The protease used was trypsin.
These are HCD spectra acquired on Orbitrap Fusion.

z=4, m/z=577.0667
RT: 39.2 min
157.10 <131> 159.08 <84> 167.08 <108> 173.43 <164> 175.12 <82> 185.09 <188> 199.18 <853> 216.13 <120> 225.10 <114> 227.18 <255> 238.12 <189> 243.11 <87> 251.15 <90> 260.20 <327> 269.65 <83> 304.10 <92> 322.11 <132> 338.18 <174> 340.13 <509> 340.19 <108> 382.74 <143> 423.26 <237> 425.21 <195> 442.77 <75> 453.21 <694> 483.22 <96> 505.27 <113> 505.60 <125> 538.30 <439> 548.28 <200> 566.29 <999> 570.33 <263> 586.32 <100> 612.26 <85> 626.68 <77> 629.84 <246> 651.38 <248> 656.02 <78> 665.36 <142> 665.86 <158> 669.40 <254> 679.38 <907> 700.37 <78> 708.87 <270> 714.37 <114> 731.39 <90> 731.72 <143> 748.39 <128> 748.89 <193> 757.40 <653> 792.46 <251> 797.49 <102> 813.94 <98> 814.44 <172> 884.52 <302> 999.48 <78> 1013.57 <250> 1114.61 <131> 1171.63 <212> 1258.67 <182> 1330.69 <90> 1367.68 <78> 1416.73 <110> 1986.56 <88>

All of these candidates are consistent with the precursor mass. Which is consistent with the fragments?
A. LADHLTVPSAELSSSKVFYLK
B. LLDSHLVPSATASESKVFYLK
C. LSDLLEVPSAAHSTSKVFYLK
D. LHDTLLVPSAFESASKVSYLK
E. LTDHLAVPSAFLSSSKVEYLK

B, namely LLDSHLVPSATASESKVFYLK. b and y ion matches: 8 for A, 16 for B, 8 for C, 14 for D and 4 for E.

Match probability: 0.99
Peaks accounted for:
* 260.20 = y2
* 423.26 = y3
* 570.33 = y4
* 669.40 = y5
* 797.49 = y6
* 884.52 = y7
* 442.77 = y7(2+)
* 1013.57 = y8
* 1171.63 = y10
* 586.32 = y10(2+)
* 813.94 = y15(2+)
* 731.39 = y20(3+)
* 227.18 = b2
* 566.29 = b5
* 679.38 = b6
* 340.19 = b6(2+)
* 548.28 = b5-18
* 199.18 = a2
* 538.30 = a5
* 651.38 = a6
* 157.10 = PS-28 internal
* 159.08 = SA internal
* 167.08 = PS-18 internal
* 185.09 = PS internal
* 216.13 = SK internal
* 225.10 = SH internal
* 251.15 = HL internal
* 322.11 = DSH-18 internal
* 338.18 = SHL internal
* 340.13 = DSH internal
* 453.21 = LDSH internal
* 731.72 = y20(3+) isotope
* 814.44 = y15(2+) isotope